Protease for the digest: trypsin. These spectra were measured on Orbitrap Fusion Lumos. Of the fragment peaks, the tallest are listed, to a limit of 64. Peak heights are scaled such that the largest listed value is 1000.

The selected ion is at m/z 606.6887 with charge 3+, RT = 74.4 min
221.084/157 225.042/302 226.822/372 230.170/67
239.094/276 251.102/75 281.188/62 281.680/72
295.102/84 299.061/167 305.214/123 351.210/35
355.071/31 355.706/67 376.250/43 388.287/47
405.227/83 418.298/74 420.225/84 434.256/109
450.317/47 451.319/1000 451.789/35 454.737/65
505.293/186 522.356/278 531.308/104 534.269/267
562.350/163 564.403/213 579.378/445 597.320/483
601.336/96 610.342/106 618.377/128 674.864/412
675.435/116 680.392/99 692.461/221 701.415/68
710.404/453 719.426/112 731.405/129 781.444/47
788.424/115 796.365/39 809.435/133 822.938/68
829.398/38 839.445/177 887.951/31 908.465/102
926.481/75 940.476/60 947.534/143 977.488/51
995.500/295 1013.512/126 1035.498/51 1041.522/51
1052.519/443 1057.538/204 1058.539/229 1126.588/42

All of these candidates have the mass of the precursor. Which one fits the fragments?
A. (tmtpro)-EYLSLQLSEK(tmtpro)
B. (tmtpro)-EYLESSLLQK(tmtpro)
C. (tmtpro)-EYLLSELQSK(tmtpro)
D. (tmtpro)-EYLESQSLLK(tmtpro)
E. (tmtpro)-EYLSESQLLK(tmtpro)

B, that is, (tmtpro)-EYLESSLLQK(tmtpro). b and y ions with a match: 4 for A, 10 for B, 4 for C, 7 for D and 7 for E.

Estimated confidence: confident, 99%
Fragment ions:
ion	m/z
y1	451.32
y2	579.38
y3	692.46
b1	434.26
b2	597.32
b3	710.40
b4	839.45
b5	926.48
b6	1013.51
b7	1126.59
y2-NH3	562.35
y2-NH3(2+)	281.68
y3-NH3	675.44
b5-H2O	908.47
b6-H2O	995.50
intact tag	305.21